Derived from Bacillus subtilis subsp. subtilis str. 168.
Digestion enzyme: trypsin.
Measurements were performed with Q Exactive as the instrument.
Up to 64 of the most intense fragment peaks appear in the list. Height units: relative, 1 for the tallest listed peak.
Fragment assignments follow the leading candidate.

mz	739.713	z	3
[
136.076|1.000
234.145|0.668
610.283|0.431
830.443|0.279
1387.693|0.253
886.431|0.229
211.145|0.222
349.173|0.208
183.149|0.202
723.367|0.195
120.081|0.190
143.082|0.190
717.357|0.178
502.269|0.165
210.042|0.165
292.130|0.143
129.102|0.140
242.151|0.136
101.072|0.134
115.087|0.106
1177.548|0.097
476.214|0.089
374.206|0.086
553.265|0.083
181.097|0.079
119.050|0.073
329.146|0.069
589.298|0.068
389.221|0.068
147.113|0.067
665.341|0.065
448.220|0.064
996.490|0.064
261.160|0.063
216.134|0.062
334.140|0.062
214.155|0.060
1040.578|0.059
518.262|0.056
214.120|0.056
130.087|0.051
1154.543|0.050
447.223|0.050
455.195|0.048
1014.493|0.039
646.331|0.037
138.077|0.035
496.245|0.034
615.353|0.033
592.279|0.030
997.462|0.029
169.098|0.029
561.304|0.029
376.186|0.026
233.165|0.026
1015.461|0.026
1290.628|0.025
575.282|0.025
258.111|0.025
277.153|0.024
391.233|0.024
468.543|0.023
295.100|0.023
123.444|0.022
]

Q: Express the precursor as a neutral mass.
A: Using (m/z − 1.00728) × 3, the mass is 2216.117 Da.

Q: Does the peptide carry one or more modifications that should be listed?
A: Yes. Present: deamidation on N18.

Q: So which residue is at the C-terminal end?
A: Lysine, symbol K.

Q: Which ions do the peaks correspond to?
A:
147.113: y1+
234.145: y2+
349.173: y3+
496.245: y4+
553.265: y5+
610.283: y6+
723.367: y7+
886.431: y8+
1014.493: y9+
1177.548: y10+
1290.628: y11+
1387.693: y12+
143.082: b2+
214.120: b3+
329.146: b4+
476.214: b5+
589.298: b6+
717.357: b7+
830.443: b8+
1040.578: b10+
129.102: y1-H2O+
130.087: y1-NH3+
216.134: y2-H2O+
592.279: y6-H2O+
996.490: y9-H2O+
997.462: y9-NH3+
115.087: a2+
448.220: a5+
561.304: a6+
183.149: internal-IP-CO
211.145: internal-IP
214.155: internal-LQ-CO
233.165: internal-FL-CO
242.151: internal-LQ
258.111: internal-AAD
261.160: internal-FL
277.153: internal-LY
292.130: internal-YQ
334.140: internal-ADF
374.206: internal-PLY
376.186: internal-DFL
389.221: internal-FLQ
447.223: internal-ADFL
455.195: internal-YQY
502.269: internal-PLYQ
101.072: immonium Q
120.081: immonium F
136.076: immonium Y

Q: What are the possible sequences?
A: AAADFLQIPLYQYLGGFN(deam)SK - 99%

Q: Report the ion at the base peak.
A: You are looking at immonium Y at m/z 136.076, which corresponds to the immonium ion of tyrosine.

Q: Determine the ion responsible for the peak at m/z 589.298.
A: The ion at m/z 589.298 is b6+, corresponding to the first 6 residues (AAADFL), charge 1+.

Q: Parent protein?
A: Enolase (eno, P37869), residues 121 to 140.